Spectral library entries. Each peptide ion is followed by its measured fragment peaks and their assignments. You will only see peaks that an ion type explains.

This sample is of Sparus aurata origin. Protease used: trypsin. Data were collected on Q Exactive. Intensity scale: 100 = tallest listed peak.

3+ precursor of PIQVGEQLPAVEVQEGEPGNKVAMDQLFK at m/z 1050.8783
268.164, 7 <y4(2+)>
294.180, 16 <y2>
300.154, 15 <internal-AVE>
315.128, 12 <internal-GEQ>
339.201, 100 <b3>
357.175, 7 <internal-EVQ>
397.208, 15 <internal-PAVE>
399.223, 6 <internal-AVEV>
410.274, 7 <a4>
414.196, 10 <internal-QVGE>
428.214, 7 <internal-GEQL>
438.269, 20 <b4>
495.290, 6 <b5>
496.276, 10 <internal-PAVEV>
535.323, 19 <y4>
624.332, 20 <b6>
650.350, 7 <y5>
674.354, 20 <y12(2+)>
752.393, 18 <b7>
848.455, 6 <b8-NH3>
852.427, 13 <y7>
865.473, 31 <b8>
951.492, 8 <y8>
1100.550, 6 <b21(2+)>
1135.061, 9 <y21-NH3(2+)>
1143.570, 50 <y21(2+)>
1144.072, 81 <y21(2+) 13C>
1200.114, 11 <y22(2+)>
1347.703, 45 <y12>
1357.170, 17 <y25(2+)>
1357.674, 35 <y25(2+) 13C>
1406.701, 10 <y26(2+)>
1533.761, 12 <y14>
1534.764, 14 <y14 13C>
1662.801, 10 <y15>
1773.838, 6 <y16-NH3>
1790.859, 9 <y16>
1889.937, 7 <y17>
2018.963, 8 <y18>
2286.121, 7 <y21>
How sure: confident, 99%